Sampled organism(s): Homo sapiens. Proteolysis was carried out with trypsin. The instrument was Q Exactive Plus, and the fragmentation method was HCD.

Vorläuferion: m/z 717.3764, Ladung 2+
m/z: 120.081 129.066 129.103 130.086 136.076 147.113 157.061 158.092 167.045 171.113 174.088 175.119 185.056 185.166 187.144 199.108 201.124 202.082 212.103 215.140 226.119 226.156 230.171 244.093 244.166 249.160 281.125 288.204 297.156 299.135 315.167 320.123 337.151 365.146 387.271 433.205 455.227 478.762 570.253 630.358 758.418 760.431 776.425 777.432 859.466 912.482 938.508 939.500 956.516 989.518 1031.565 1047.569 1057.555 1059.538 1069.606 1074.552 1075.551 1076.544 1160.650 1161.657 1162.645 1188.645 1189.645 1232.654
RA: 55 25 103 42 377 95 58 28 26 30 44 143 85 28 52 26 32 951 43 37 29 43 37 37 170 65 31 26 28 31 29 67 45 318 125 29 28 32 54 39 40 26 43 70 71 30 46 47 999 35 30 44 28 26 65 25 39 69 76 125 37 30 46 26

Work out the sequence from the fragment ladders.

Given a precursor m/z of 717.3764 and a charge of 2+, the neutral mass equals 1432.738 Da.

y-ion ladder, read starting at the C-terminus, from H2O plus a proton (19.018):
y1 175.119: +156.101 = R
y2 288.204: +113.085 = L/I
y3 387.271: +99.067 = V
y5 630.358: +243.087 = tentatively D + Q, or E + N, or G + W, order unknown
y6 758.418: +128.060 = Q
y7 859.466: +101.048 = T
y8 956.516: +97.050 = P
y9 1069.606: +113.090 = L/I
y10 1232.654: +163.048 = Y
Taking the last y ion from MH+ leaves 201.09 = tentatively N + S, order unknown

From the N-terminus, the b series, with one proton (1.007) as its origin:
b2 202.082: +201.075 = tentatively N + S, order unknown
b3 365.146: +163.064 = Y

That gives <201.075>YLPTQ<243.087>VLR; these steps do not settle the rest. L = Leu or Ile.

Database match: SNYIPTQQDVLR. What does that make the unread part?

SN accounts for the 201.075 gap (calc. 201.075).
QD accounts for the 243.087 gap (calc. 243.086).
The whole peptide comes to 1432.731 Da, against 1432.738 measured.

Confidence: 99%
Ions assigned: 175.119 is y1, 288.204 is y2, 387.271 is y3, 630.358 is y5, 758.418 is y6, 859.466 is y7, 956.516 is y8, 478.762 is y8++, 1069.606 is y9, 1232.654 is y10, 202.082 is b2, 365.146 is b3, 158.092 is y1-NH3, 938.508 is y8-H2O, 185.056 is b2-NH3, 174.088 is a2, 337.151 is a3, 171.113 is internal PT-CO, 199.108 is internal PT, 244.093 is internal QD, 455.227 is internal PTQQ, 570.253 is internal PTQQD, 136.076 is imm(Y)